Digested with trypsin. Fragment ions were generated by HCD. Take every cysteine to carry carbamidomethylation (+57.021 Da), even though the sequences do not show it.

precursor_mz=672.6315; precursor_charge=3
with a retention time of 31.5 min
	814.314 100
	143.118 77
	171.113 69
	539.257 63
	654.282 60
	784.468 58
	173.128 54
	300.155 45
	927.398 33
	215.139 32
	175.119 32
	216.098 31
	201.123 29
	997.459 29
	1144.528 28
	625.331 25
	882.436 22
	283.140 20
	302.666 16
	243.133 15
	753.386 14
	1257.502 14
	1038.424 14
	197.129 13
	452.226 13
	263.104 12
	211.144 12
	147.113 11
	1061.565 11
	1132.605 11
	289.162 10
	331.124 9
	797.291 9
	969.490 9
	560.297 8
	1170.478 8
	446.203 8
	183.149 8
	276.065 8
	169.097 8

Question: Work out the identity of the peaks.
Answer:
y1 +R 175.119
y2 +N 289.162
y3 +Y 452.226
y4 +S 539.257
y5 +D 654.282
y6 +C 814.314
y7 +L 927.398
y9 +DQ 1170.478
y10 +S 1257.502
b2 +AV 171.113
b3 +E 300.155
y6-NH3 797.291
y8-NH3 1038.424
a2 143.118
internal-IS-CO 173.128
internal-IS 201.123
internal-EI-CO 215.139
internal-SQ 216.098
internal-EI 243.133
internal-CD 276.065
internal-SDQ 331.124

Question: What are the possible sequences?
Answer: AVEISQMSDQLCDSYNR, probability 99%